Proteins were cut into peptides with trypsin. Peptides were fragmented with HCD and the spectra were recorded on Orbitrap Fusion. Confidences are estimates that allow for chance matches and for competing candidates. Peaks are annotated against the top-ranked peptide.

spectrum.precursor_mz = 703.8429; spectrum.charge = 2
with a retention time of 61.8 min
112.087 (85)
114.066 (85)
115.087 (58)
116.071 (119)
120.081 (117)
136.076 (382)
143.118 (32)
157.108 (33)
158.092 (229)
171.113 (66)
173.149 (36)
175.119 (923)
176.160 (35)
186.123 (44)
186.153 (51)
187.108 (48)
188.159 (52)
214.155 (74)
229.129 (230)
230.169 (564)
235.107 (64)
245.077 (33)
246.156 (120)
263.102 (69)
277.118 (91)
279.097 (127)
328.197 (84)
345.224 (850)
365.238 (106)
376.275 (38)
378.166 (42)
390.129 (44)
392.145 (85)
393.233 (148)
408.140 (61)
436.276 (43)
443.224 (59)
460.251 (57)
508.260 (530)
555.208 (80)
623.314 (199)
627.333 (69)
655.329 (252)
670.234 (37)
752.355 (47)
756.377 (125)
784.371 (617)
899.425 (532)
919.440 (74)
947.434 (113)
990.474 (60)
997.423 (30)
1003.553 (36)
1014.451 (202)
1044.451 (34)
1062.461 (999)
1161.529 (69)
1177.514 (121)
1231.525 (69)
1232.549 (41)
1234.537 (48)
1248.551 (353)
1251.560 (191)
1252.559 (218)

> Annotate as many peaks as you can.
175.119 (y1), 246.156 (y2), 345.224 (y3), 460.251 (y4), 623.314 (y5), 752.355 (y6), 899.425 (y7), 1014.451 (y8), 393.233 (b1), 508.260 (b2), 655.329 (b3), 784.371 (b4), 947.434 (b5), 1062.461 (b6), 1161.529 (b7), 157.108 (y1-H2O), 158.092 (y1-NH3), 229.129 (y2-NH3), 328.197 (y3-NH3), 443.224 (y4-NH3), 997.423 (y8-NH3), 1044.451 (b6-H2O), 365.238 (a1), 627.333 (a3), 756.377 (a4), 919.440 (a5), 143.118 (int. VA-CO), 171.113 (int. VA), 235.107 (int. DF-CO), 263.102 (int. DF), 277.118 (int. FE), 279.097 (int. YD), 378.166 (int. YDV), 390.129 (int. EYD-H2O), 392.145 (int. DFE), 408.140 (int. EYD), 555.208 (int. DFEY), 112.087 (immonium R-NH3), 120.081 (immonium F), 136.076 (immonium Y), 230.169 (whole tag)

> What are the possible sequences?
(+229.16)-YDFEYDVAR, probability 0.99